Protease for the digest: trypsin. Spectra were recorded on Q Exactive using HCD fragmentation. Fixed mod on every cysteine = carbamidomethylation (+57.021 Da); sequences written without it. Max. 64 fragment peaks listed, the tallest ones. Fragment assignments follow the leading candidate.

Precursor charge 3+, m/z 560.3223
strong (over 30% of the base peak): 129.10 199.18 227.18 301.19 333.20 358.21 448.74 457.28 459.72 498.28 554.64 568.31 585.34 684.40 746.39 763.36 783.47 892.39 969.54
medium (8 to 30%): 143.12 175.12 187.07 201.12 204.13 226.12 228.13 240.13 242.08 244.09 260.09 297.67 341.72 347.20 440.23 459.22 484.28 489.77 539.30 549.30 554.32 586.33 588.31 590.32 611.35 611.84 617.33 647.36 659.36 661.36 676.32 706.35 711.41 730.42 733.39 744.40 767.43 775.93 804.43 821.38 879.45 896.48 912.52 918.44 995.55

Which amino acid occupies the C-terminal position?
The residue is lysine (K).

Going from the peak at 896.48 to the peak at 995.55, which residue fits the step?
Gap of 99.07 observed, consistent with residue mass 99.07 for valine (V).

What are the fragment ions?
204.13 y2+, 301.19 y3+, 358.21 y4+, 457.28 y5+, 585.34 y6+, 684.40 y7+, 783.47 y8+, 912.52 y9+, 969.54 y10+, 647.36 y13++, 711.41 y14++, 775.93 y15++, 611.35 b5+, 896.48 b8+, 448.74 b8++, 995.55 b9+, 498.28 b9++, 611.84 b11++, 129.10 y1-H2O+, 568.31 y6-NH3+, 590.32 y12-NH3++, 240.13 b2-H2O+, 297.67 b5-NH3++, 347.20 b6-NH3++, 879.45 b8-NH3+, 440.23 b8-NH3++, 489.77 b9-NH3++, 539.30 b10-NH3++, 554.32 precursor-H2O+++, 554.64 precursor-NH3+++, 187.07 int(GE), 226.12 int(PQ), 228.13 int(QV)

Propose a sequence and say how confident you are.
KEKPQVGEVVQVGPGK
Est. probability: 0.99

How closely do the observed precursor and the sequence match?
Against the calculated m/z of 560.3211, the error is +2.2 ppm.

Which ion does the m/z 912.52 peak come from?
The peak at m/z 912.52 comes from y9+, that is, the last 9 residues (EVVQVGPGK), charge 1+.

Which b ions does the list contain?
b5, b8, b9 and b11.

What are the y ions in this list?
y2, y3, y4, y5, y6, y7, y8, y9, y10, y13, y14 and y15.